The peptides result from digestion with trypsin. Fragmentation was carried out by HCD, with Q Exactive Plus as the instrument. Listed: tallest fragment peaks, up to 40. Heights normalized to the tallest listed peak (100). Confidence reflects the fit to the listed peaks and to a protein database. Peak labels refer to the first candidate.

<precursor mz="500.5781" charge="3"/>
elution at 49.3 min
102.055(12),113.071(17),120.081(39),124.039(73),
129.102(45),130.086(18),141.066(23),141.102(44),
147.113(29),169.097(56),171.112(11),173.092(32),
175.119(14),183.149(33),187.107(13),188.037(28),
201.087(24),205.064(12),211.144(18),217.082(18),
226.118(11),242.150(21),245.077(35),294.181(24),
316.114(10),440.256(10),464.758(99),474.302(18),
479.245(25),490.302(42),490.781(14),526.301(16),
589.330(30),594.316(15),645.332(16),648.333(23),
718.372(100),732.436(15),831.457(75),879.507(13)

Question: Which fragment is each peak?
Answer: 147.113 y1, 294.181 y2, 490.302 y4, 732.436 y6, 879.507 y7, 440.256 y7²⁺, 490.781 y8²⁺, 526.301 y9²⁺, 648.333 y11²⁺, 205.064 b2, 129.102 y1-H2O, 130.086 y1-NH3, 141.066 b2-CH4SO, 479.245 precursor-CH4SO³⁺, 316.114 internal DEA, 102.055 Imm-E, 120.081 Imm-F

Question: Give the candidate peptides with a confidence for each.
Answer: GM[Oxidation]DEATFNKPVFK
Estimated probability: 99%
Could also be: none close
Looks chimeric with: APIEDSIVR, charge 2, m/z 500.28; its peaks: 169.097 b2, 175.119 y1, 474.302 y4, 589.330 y5, 718.372 y6, 831.457 y7